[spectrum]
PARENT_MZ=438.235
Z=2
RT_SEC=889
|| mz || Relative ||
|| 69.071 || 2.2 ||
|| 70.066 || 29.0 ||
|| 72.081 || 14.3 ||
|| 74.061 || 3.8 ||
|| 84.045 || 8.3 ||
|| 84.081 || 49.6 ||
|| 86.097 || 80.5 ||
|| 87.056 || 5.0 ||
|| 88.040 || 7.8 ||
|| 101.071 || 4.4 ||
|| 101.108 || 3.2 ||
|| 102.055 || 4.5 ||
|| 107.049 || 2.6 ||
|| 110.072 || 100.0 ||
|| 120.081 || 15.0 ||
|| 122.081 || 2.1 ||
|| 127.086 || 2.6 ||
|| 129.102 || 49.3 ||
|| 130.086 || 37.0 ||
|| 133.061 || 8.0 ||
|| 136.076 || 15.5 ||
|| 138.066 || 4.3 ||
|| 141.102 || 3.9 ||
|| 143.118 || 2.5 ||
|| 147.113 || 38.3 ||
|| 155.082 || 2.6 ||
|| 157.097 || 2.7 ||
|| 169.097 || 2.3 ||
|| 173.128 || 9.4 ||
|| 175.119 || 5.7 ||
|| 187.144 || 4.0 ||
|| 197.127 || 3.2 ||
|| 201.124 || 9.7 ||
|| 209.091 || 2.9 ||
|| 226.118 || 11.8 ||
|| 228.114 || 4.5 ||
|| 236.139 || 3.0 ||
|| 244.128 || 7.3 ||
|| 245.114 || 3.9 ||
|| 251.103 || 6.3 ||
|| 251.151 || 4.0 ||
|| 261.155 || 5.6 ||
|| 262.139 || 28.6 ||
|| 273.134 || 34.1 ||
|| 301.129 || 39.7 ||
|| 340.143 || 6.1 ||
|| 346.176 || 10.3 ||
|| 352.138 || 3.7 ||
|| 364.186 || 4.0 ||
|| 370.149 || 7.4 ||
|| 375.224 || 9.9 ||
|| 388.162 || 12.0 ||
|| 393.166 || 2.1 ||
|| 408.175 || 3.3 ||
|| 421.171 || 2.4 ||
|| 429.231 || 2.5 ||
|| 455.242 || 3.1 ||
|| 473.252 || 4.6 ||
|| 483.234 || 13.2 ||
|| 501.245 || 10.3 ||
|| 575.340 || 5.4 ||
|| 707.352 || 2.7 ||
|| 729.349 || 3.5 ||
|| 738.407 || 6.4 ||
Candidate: HYSIIDK
Match confidence: 0.99
Next best: none close
Calculated mass: 874.4549 Da
Share of listed intensity explained: 76%
Bond coverage: 6 of 6
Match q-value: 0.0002
Taxon: Plasmodium falciparum
Order not shown by the fragments: none
Fragment assignments: 110.072 = H immonium, 86.097 = L/I immonium, 84.081 = K-NH3 immonium, 129.102 = y1-H2O, 301.129 = b2, 147.113 = y1, 130.086 = y1-NH3, 273.134 = a2, 262.139 = y2, 136.076 = Y immonium, 483.234 = b4-H2O, 388.162 = b3, 346.176 = int(YSI-H2O), 501.245 = b4, 375.224 = y3, 201.124 = int(SI), 173.128 = int(SI-CO), 88.040 = D immonium, 370.149 = b3-H2O, 244.128 = y2-H2O, 738.407 = y6, 251.103 = int(YS), 575.340 = y5, 473.252 = a4, 364.186 = int(YSI), 245.114 = y2-NH3, 729.349 = b6, 101.108 = K immonium, 429.231 = p-H2O++

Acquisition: The sample analysed here came from Plasmodium falciparum 3D7. Conditions of this sample: genotype: episomal PfRbx1-myc expression; treatment: Myc-Trap immunoprecipitation; extract: anti-Myc immunoprecipitate eluate. The digesting enzyme was trypsin. Instrument: Q Exactive HF; fragmentation: HCD.